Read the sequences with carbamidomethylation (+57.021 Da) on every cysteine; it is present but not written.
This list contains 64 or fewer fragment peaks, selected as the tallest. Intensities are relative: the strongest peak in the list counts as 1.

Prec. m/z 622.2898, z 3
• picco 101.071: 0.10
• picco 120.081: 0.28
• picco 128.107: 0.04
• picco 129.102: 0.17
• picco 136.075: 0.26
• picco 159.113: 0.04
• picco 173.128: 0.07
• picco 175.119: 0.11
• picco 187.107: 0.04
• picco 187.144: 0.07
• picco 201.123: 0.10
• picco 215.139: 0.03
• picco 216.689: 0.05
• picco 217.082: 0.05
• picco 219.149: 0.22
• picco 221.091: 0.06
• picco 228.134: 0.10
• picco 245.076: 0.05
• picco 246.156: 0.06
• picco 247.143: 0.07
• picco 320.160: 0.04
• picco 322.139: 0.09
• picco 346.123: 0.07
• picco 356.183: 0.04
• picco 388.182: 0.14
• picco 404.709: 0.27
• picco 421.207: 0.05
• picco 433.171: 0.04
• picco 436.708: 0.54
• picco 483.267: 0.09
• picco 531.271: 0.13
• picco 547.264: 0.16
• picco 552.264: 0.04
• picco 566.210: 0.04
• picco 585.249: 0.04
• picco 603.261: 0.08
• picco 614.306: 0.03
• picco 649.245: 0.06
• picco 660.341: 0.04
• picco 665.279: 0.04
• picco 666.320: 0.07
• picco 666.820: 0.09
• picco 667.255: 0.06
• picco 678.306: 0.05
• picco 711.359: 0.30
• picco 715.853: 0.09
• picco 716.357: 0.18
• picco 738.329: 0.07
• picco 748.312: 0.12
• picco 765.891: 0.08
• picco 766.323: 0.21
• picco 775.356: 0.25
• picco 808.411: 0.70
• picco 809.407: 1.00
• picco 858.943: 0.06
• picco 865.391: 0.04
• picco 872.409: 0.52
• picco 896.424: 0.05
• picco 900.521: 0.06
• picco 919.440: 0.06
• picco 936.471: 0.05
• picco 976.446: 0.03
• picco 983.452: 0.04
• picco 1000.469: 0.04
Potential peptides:
1) VTDETGYVQPPMPQM[+15.9949]R | 55%
2) VTDETGYVQPPM[+15.9949]PQMR | 45%
The fragments leave the site open.
Explained peaks, taking the likeliest candidate: y7-64 (808.411), y7^2 (436.708), y7 (872.409), y6-64 (711.359), y7-64^2 (404.709), immonium Y (136.075), y6 (775.356), b7 (766.323), y4 (547.264), y6^2 (388.182), b7-18 (748.312), y1 (175.119), b2 (201.123), immonium Q (101.071), int. TGY (322.139), y4-64 (483.267), b6 (603.261), a2 (173.128), int. TDE (346.123), a7 (738.329), int. TGYV (421.207), y8-64 (936.471), y5 (678.306), b8 (865.391), int. GYV (320.160), y6-64^2 (356.183), b6-18 (585.249), y8 (1000.469), y5-64 (614.306)

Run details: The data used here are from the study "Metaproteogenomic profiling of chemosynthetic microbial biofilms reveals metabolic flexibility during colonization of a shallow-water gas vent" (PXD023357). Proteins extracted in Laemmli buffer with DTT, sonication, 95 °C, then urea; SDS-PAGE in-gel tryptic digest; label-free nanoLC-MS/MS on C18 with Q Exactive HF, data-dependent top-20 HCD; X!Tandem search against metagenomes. Recorded for this sample: organism: microbial mat metagenome (Epsilon- and Gammaproteobacteria); material: filamentous microbial biofilm; setting: shallow-water marine gas vent, about 3 m depth; extract: total protein, Laemmli buffer and urea, in-gel trypsin digest; method: label-free nanoLC-MS/MS, C18, Q Exactive HF, data-dependent acquisition. Proteins were cut into peptides with trypsin.